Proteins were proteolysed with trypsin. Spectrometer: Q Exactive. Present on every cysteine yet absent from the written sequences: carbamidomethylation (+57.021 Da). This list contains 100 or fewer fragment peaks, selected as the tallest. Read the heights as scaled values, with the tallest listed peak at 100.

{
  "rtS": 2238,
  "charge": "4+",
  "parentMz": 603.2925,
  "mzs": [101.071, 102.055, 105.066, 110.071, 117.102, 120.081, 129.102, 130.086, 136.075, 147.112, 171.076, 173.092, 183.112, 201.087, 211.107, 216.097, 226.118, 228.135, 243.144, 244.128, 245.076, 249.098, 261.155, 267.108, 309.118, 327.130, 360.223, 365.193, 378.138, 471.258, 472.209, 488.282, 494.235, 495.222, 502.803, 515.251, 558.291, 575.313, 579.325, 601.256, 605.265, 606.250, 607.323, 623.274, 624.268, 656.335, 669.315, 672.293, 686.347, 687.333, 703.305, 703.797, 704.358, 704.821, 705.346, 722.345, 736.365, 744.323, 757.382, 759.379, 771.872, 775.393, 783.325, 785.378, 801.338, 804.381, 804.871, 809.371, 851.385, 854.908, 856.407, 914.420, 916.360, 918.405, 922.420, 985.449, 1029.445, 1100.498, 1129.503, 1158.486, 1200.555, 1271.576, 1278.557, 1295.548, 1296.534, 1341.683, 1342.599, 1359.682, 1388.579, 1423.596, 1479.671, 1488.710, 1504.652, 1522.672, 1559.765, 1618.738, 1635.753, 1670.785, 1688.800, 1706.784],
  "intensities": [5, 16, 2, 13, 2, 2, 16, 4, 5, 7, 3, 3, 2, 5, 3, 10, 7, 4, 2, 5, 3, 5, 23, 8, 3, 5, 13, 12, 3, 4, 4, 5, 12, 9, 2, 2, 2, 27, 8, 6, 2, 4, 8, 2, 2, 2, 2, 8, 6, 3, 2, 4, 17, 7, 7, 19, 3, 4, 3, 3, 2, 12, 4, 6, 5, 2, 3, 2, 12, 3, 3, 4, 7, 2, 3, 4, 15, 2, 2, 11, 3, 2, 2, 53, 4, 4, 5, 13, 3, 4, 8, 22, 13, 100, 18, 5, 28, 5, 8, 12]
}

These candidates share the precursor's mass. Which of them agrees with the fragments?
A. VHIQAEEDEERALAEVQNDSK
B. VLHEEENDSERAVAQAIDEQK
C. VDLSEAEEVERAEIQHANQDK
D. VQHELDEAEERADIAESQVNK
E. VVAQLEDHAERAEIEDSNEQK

D, i.e. VQHELDEAEERADIAESQVNK. Matched ions (b and y): 4 for A, 3 for B, 1 for C, 20 for D and 1 for E.

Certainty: very strong
Identified fragments:
imm Q: 101.071
imm E: 102.055
imm H: 110.071
y1-H2O: 129.102
y1-NH3: 130.086
y1: 147.112
int EA-CO: 173.092
int EA: 201.087
b2-NH3: 211.107
int SQ: 216.097
b2: 228.135
y2-H2O: 243.144
y2-NH3: 244.128
int DE: 245.076
int HE-H2O: 249.098
y2: 261.155
int HE: 267.108
y3: 360.223
b3: 365.193
y4-NH3: 471.258
y4: 488.282
b4: 494.235
int HELD: 495.222
y5-NH3: 558.291
y5: 575.313
a5: 579.325
b5: 607.323
y6-H2O: 686.347
y6-NH3: 687.333
y6: 704.358
b6: 722.345
y7-H2O: 757.382
y14-NH3^2: 771.872
y7: 775.393
b14-H2O^2: 809.371
b7: 851.385
b8: 922.420
y12-H2O: 1341.683
y12: 1359.682
b13-H2O: 1504.652
b13: 1522.672
y14: 1559.765
b14-NH3: 1618.738
b14: 1635.753
y15-H2O: 1670.785
y15: 1688.800
b15: 1706.784